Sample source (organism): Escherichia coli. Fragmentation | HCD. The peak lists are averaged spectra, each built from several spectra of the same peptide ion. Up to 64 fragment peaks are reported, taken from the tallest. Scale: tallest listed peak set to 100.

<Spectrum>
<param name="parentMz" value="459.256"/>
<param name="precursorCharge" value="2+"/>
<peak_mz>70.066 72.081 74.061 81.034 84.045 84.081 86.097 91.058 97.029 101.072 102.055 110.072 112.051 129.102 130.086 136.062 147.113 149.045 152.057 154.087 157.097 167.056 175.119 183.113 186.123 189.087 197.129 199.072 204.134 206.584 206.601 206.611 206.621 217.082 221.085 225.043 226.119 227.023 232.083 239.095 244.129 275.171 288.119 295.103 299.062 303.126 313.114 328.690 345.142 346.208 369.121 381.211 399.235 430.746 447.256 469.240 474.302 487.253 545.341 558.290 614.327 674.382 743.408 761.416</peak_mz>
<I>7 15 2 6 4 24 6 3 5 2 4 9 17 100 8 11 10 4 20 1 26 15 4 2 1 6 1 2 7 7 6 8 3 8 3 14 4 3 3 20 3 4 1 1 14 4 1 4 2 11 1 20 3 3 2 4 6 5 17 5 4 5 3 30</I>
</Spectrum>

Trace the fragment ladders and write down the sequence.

Taking the precursor at m/z 459.256 with its charge of 2+, we get a neutral mass of 916.497 Da.

y ions read from the C-terminal end; the starting point is water plus a proton (19.018):
y1 147.113: +128.095 = K
y2 204.134: +57.021 = G
y3 275.171: +71.037 = A
y4 346.208: +71.037 = A
y5 474.302: +128.094 = K
y6 545.341: +71.039 = A
y7 674.382: +129.041 = E
y8 761.416: +87.034 = S
What remains between the final y ion and the whole peptide (MH+)? 156.09 = a gap that fits R, or G + V (order open)

b series from the N-terminal end, starting value H+ (1.007):
b(n) 157.097: +156.090 = a gap that fits R, or G + V (order open)
b(n) 244.129: +87.032 = S

Partial sequence: [156.090]SEAKAAGK.

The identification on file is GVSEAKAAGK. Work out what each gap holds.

156.090 Da is GV, whose residues add up to 156.090.
Whole peptide: calculated 916.498 Da, measured 916.497.

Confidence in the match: 0.99
What each peak is: a(2) 129.102 | y(8) 761.416 | b(2) 157.097 | imm(K-NH3) 84.081 | y(8)²⁺ 381.211 | y(6) 545.341 | imm(V) 72.081 | y(4) 346.208 | y(1) 147.113 | internal SE 217.082 | y(1)-NH3 130.086 | y(2) 204.134 | internal SE-CO 189.087 | y(5) 474.302 | y(7) 674.382 | y(3) 275.171 | imm(E-H2O) 84.045 | imm(E) 102.055 | y(7)-H2O²⁺ 328.690 | b(3)-H2O 226.119 | b(3) 244.129 | y(8)-H2O 743.408 | y(9)²⁺ 430.746 | internal SE-H2O 199.072 | y(2)-H2O 186.123 | internal SEA 288.119